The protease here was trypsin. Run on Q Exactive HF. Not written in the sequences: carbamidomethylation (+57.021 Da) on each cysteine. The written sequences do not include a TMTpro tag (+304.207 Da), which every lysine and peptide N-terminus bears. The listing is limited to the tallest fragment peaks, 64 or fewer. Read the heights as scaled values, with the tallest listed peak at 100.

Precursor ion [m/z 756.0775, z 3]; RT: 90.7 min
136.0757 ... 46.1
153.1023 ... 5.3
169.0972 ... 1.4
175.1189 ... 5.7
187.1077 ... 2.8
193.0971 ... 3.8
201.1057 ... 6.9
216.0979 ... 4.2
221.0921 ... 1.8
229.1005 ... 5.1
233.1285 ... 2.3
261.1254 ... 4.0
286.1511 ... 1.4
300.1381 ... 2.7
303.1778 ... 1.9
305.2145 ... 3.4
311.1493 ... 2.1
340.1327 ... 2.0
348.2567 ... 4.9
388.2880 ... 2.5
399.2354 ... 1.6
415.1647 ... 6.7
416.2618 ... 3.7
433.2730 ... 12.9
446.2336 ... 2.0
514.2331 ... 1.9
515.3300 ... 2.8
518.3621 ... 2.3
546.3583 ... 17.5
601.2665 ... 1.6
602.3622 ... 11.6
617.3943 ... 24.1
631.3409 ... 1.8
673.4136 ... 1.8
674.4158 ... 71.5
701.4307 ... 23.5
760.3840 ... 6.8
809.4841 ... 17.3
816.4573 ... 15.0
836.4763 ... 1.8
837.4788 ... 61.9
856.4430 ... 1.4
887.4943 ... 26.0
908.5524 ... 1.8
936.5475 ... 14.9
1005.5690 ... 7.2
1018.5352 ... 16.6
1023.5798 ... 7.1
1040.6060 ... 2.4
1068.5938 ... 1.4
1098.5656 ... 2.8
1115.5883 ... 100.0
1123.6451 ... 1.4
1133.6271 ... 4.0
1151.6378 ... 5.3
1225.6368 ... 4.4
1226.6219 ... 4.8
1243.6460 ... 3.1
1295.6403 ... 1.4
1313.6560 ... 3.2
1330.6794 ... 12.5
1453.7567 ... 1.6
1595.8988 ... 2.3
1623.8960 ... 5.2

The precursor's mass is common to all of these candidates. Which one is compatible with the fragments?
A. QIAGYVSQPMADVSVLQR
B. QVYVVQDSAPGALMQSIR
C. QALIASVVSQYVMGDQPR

Select A (QIAGYVSQPMADVSVLQR). A count of matched b and y ions gives 20 for A, 2 for B and 3 for C.

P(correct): 99%
Matched peaks:
136.0757 imm. Y
169.0972 int. VS-H2O
175.1189 y1
187.1077 int. VS
193.0971 int. GY-CO
201.1057 int. PM-CO
216.0979 int. SQ
221.0921 int. GY
229.1005 int. PM
286.1511 y2-NH3
300.1381 int. PMA
303.1778 y2
305.2145 intact tag
399.2354 y3-NH3
415.1647 int. PMAD
416.2618 y3
433.2730 b1
514.2331 int. PMADV
515.3300 y4
518.3621 a2
546.3583 b2
601.2665 int. PMADVS
602.3622 y5
617.3943 b3
674.4158 b4
701.4307 y6
809.4841 a5
816.4573 y7
837.4788 b5
887.4943 y8
908.5524 a6
936.5475 b6
1005.5690 b7-H2O
1018.5352 y9
1023.5798 b7
1098.5656 y10-NH3
1115.5883 y10
1123.6451 a8
1133.6271 b8-H2O
1151.6378 b8
1225.6368 y11-H2O
1226.6219 y11-NH3
1243.6460 y11
1313.6560 y12-NH3
1330.6794 y12